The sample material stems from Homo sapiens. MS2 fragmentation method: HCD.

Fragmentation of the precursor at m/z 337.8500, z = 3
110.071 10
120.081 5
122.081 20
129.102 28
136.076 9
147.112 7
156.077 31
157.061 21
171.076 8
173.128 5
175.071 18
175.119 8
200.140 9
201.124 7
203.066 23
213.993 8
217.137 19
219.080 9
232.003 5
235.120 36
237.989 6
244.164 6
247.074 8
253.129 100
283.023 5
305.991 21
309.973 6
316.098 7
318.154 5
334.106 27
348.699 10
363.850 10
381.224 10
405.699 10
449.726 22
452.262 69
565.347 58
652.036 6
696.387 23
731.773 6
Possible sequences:
* LSDMLAKPH	90%
Molecular formula: C44H74N12O13S
Precursor mass error: +6.2 ppm
Share of listed intensity explained: 69%
Bond coverage: 8 of 8
Protein: Pleckstrin homology domain-containing family G member 5 (PLEKHG5, O94827)
Position in protein: 477-485
Species: Homo sapiens
Precursor neutral mass: 1010.528 Da
Order not shown by the fragments: none
Peaks accounted for:
110.07: imm H
156.08: y1
173.13: a2
175.07: internal SD-CO
200.14: internal AK
201.12: b2
203.07: internal SD
219.08: internal DM-CO
235.12: y2-H2O
247.07: internal DM
253.13: y2
316.10: internal SDM-H2O
334.11: internal SDM
348.70: y6^2+
381.22: y3
449.73: y8^2+
452.26: y4
565.35: y5
696.39: y6